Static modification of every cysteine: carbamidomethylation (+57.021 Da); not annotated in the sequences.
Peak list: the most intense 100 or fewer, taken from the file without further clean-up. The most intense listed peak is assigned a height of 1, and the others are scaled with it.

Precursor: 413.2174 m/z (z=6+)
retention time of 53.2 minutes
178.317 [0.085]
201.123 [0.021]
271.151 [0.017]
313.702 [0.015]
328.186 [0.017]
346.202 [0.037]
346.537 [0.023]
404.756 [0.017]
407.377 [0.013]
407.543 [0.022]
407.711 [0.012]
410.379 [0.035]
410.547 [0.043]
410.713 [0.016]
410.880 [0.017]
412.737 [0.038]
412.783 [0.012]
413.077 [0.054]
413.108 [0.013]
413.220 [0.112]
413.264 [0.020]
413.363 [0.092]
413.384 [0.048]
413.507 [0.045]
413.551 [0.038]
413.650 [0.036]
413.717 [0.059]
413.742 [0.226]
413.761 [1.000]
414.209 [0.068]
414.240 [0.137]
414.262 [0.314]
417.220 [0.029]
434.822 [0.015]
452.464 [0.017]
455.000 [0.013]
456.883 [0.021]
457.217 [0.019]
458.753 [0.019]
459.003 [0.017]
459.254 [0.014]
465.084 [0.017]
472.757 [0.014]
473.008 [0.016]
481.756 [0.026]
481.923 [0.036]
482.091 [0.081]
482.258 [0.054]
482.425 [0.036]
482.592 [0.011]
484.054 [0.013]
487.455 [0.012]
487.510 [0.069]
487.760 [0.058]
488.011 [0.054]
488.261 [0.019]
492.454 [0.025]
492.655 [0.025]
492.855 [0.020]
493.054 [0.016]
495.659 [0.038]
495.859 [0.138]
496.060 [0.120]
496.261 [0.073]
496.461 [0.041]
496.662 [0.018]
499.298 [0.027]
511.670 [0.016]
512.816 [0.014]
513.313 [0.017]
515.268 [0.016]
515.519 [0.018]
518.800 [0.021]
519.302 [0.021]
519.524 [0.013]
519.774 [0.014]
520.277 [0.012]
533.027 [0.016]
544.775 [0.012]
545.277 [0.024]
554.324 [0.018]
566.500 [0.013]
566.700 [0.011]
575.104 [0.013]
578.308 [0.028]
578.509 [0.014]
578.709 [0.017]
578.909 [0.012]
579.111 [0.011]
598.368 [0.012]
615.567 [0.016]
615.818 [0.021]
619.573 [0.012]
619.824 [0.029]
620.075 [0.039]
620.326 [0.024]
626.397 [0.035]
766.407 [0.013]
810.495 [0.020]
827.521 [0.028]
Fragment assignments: 554.324 [z11++], 766.407 [z15++], 271.151 [b2+ +RN], 417.220 [c3+ +RNE], 545.277 [c4+ +Q], 456.883 [c12+++], 410.379 [p-NH3^6], 495.659 [p^5], 410.547 [p-NH3^6 13C], 410.713 [p-NH3^6 13C2], 410.880 [p-NH3^6 13C3], 457.217 [c12+++ 13C]
Proposed sequence: RNEQDAGRDTAHFGPHLAALGLK
Confidence: very likely, 90%
PTMs: none
Molecular formula: C106H168N36O33
Cleavages seen: 5 of 22
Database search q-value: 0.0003
Neutral mass: 2473.261 Da
Residues whose order the peaks leave open: R1-N2, D5-R8, D9-H12, F13-K23

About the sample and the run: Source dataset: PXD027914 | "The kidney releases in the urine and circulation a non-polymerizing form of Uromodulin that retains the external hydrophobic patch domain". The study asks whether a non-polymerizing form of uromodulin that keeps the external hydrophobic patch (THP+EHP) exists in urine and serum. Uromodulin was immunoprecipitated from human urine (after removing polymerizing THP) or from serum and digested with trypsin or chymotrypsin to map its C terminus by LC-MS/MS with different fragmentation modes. The sample: organism: Homo sapiens; method: Orbitrap Fusion Lumos, trypsin digest, EThcD. The protease used was trypsin. Fragmentation by EThcD.